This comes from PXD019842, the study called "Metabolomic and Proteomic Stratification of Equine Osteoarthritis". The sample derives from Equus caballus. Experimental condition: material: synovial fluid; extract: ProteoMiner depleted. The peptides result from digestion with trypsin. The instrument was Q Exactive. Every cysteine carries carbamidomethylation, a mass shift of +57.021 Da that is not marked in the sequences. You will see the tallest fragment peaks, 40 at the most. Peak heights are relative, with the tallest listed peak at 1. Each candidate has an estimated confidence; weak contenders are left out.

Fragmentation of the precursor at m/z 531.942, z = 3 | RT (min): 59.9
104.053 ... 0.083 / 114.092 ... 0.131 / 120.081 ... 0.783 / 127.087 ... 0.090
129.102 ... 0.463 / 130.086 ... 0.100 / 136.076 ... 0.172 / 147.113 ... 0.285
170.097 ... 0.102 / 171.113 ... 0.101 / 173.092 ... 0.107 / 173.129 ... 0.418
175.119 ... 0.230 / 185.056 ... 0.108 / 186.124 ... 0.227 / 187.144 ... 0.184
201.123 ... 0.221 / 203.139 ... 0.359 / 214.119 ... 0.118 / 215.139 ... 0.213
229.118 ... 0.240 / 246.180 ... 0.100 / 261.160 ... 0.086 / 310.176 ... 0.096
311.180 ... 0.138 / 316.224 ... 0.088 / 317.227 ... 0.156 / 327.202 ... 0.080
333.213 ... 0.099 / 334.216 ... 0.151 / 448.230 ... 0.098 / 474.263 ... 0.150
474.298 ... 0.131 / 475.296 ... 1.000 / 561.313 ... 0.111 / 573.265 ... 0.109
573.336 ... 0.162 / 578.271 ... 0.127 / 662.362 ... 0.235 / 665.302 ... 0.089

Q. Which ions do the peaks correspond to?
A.
m/z 104.053: imm(M)
m/z 120.081: imm(F)
m/z 175.119: y1+
m/z 186.124: a2+
m/z 214.119: b2+
m/z 310.176: b3-NH3+
m/z 327.202: b3+
m/z 573.336: b5+
m/z 578.271: y6+
m/z 665.302: y7+

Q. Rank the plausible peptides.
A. NVIFVIDQSGSMAGR
Estimated probability: 0.99

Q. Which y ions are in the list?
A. y1, y6 and y7.

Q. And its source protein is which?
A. Inter-alpha-trypsin inhibitor heavy chain 4 (ITIH4, A0A3Q2H3F6), residues 350 to 364.

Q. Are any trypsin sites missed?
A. None were missed.